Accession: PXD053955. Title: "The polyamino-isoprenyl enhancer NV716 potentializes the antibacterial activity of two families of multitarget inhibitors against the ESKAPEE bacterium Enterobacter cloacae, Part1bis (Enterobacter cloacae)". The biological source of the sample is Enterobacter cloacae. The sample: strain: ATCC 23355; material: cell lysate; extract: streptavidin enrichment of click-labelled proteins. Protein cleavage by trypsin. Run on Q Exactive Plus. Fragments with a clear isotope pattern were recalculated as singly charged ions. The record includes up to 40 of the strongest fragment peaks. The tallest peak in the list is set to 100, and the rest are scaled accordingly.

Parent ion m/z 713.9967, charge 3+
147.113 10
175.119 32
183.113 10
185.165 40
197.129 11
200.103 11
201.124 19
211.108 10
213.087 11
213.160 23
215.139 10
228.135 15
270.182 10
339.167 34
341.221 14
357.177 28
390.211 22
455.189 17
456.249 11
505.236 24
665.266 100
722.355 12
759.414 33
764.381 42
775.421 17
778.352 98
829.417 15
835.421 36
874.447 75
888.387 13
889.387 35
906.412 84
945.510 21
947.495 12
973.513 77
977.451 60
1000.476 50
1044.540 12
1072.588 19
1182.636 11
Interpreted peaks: {"175.119": "y1", "185.165": "a2", "200.103": "internal AQ", "213.087": "internal PD", "213.160": "b2", "270.182": "b3", "390.211": "y3", "455.189": "internal PDAGN", "505.236": "y4", "665.266": "y5", "778.352": "y6", "829.417": "b8", "889.387": "y7-NH3", "906.412": "y7", "977.451": "y8", "1000.476": "b10"}
Assignment: IVGFEPDAGNYAQLC[Carbamidomethyl]DNTR, very strong, 99%
Modifications: carbamidomethylation on C15
Calculated mass: 2138.9691 Da
Precursor error: -0.4 ppm
Share of listed intensity explained: 53%
Bond coverage: 11 of 18
Protein: FkbM family methyltransferase (HWQ14_13505, A0A7H8UFA6)
Protein positions: 220-238
Organism: Enterobacter cloacae